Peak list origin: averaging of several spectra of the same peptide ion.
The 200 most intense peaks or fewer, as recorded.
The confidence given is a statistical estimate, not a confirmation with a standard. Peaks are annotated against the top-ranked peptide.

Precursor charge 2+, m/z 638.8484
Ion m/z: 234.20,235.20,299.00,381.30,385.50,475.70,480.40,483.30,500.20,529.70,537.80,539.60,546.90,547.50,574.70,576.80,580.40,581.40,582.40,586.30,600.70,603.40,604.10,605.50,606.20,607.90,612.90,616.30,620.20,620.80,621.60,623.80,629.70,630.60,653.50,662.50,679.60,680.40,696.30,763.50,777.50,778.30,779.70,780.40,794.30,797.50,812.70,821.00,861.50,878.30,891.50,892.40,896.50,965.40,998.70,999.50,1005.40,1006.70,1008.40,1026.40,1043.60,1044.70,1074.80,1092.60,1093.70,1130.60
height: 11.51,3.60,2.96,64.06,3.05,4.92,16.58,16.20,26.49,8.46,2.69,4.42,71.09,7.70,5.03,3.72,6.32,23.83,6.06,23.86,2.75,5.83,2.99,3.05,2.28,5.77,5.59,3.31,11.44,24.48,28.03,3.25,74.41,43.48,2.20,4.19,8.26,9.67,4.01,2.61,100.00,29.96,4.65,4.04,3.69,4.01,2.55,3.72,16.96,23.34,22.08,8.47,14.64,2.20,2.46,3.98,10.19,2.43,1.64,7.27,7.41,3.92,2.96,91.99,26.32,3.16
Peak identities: 234.20 y2 +SK | 381.30 y3 +F | 480.40 y4 +V | 581.40 y5 +T | 680.40 y6 +V | 777.50 y7 +P | 891.50 y8 +N | 1092.60 y10 +SN | 546.90 y10^2+ | 603.40 y11^2+ +I | 500.20 b5 | 696.30 b7 +PV | 797.50 b8 +T | 896.50 b9 +V | 1043.60 b10 +F | 1130.60 b11 +S | 662.50 y6-H2O | 483.30 b5-NH3 | 580.40 b6-NH3 | 780.40 b8-NH3 | 629.70 p-H2O^2+ | 582.40 y5 iso1 | 892.40 y8 iso1 | 1044.70 b10 iso1 | 1093.70 y10 iso1
Suggested sequence: AISNNPVTVFSK [confident]
Elemental formula: C57H93N15O18
Monoisotopic mass: 1275.6823 Da
Backbone bonds with an ion: 10 of 11
Protein's organism: Schizosaccharomyces pombe

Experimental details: Source organism: Schizosaccharomyces pombe. The fragments were produced by CID. Fragment masses are of low resolution, good to about 0.5 m/z.